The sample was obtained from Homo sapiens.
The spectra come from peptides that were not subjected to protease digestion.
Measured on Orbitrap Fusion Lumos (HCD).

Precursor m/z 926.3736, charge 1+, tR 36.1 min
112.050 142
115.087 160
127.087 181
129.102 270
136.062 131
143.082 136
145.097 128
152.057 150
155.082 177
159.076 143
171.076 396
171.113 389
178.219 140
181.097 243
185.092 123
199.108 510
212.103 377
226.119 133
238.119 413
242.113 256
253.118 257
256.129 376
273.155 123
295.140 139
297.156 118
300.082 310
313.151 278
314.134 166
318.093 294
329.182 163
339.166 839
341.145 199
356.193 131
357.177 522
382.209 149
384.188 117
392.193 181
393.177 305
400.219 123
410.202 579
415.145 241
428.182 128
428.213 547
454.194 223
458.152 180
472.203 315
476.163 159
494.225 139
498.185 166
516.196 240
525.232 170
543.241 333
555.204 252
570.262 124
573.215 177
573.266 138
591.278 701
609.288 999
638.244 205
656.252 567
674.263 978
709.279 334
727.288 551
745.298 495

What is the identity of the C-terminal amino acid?
Y, that is, tyrosine.

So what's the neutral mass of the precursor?
With 1.00728 as the proton mass, (m/z − 1.00728) × 1 = 925.366 Da.

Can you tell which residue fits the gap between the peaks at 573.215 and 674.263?
The residue mass of threonine (T) is 101.048, which matches the gap of 101.048.

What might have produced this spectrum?
DSDPTGTAY 99%

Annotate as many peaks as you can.
609.288: y6+, 674.263: b7+, 591.278: y6-H2O+, 656.252: b7-H2O+, 727.288: b8-H2O+, 428.213: internal-PTGTA, 357.177: internal-PTGT, 745.298: b8+, 238.119: internal-PTG-H2O, 256.129: internal-PTG, 393.177: y4-H2O+, 318.093: b3+, 253.118: y2+, 555.204: b6-H2O+, 415.145: b4+, 516.196: b5+, 573.215: b6+, 314.134: internal-DPT, 498.185: b5-H2O+, 494.225: y5-H2O+

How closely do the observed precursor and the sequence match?
m/z calculated: 926.3738. Resulting error: -0.2 ppm.

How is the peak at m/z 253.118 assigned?
m/z 253.118: y2+, the last 2 residues (AY), charge 1+.